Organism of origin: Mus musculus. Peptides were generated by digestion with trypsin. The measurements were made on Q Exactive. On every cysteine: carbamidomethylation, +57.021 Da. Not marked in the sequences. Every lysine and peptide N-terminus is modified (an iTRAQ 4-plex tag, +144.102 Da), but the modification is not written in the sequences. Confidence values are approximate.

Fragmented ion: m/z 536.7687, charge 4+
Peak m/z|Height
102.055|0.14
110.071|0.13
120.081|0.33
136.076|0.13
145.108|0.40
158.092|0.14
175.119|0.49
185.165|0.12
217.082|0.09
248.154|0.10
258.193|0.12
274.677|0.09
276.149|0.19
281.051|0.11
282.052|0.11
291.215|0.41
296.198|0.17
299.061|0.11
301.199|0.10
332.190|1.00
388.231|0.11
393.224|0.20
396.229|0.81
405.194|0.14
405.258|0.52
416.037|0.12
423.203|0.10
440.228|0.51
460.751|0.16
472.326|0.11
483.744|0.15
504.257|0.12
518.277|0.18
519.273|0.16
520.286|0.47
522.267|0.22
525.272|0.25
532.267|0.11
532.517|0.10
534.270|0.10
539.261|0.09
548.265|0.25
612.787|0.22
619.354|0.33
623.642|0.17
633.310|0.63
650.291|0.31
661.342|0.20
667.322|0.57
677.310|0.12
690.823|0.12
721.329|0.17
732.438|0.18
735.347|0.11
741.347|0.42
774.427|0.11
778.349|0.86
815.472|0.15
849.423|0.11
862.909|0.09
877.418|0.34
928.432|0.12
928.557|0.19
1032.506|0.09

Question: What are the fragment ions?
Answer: 175.119 y(1)+ +R, 393.224 y(3)+ +AF, 522.267 y(4)+ +E, 396.229 y(6)++ +IR, 460.751 y(7)++ +E, 525.272 y(8)++ +E, 633.310 y(10)++ +SE, 690.823 y(11)++ +D, 741.347 y(12)++ +T, 623.642 y(14)+++ +KD, 276.149 b(1)+ +M, 274.677 b(2)++ +K, 332.190 b(3)++ +D, 440.228 b(5)++ +TD, 483.744 b(6)++ +S, 548.265 b(7)++ +E, 612.787 b(8)++ +E, 677.310 b(9)++ +E, 158.092 y(1)-NH3+, 504.257 y(4)-H2O+, 661.342 y(5)-NH3+, 774.427 y(6)-NH3+, 1032.506 y(8)-NH3+, 539.261 b(7)-H2O++, 248.154 a(1)+, 532.267 prec-H2O++++, 532.517 prec-NH3++++, 217.082 int DT, 388.231 int KD, 102.055 imm(E), 120.081 imm(F), 145.108 cleaved tag

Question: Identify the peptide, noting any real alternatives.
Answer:
- MKDTDSEEEIREAFR | very strong, 99%

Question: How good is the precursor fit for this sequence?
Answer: Calculation gives m/z 536.7688, hence an error of -0.1 ppm.

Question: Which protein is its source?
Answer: Calmodulin-1 (Calm1, P0DP26), residues 77 to 91; it is shared, with other genes numbering 2.

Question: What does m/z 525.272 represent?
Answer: What appears at m/z 525.272 is y(8)++, namely the last 8 residues (EEIREAFR), charge 2+.

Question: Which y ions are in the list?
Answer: y1, y3, y4, y6, y7, y8, y10, y11, y12 and y14.